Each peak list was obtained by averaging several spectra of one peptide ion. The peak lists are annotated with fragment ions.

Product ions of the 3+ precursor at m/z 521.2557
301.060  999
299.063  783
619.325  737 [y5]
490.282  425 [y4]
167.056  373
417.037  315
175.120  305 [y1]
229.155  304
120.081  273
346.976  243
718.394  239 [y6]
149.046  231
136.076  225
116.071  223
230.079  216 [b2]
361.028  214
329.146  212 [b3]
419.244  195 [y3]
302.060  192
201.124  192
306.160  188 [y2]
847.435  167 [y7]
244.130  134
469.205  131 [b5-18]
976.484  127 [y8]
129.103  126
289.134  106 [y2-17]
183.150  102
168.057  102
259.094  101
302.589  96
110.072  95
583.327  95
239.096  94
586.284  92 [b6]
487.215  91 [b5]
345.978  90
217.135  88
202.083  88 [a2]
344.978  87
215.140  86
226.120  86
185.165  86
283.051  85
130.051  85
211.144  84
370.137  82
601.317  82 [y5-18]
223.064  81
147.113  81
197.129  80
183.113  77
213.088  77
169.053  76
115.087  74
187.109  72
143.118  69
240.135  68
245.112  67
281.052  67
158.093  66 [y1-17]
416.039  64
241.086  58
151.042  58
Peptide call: NDVSAVEEVEALMR
Probability: 99%
Modified residues: none
Elemental formula: C64H108N18O25S
Calculated mass: 1560.7454 Da
Matched intensity: 32%
Species: Escherichia coli
Stretches of unproven order: N1-D2, S4-A5

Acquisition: Organism(s): Escherichia coli. Acquired with HCD fragmentation.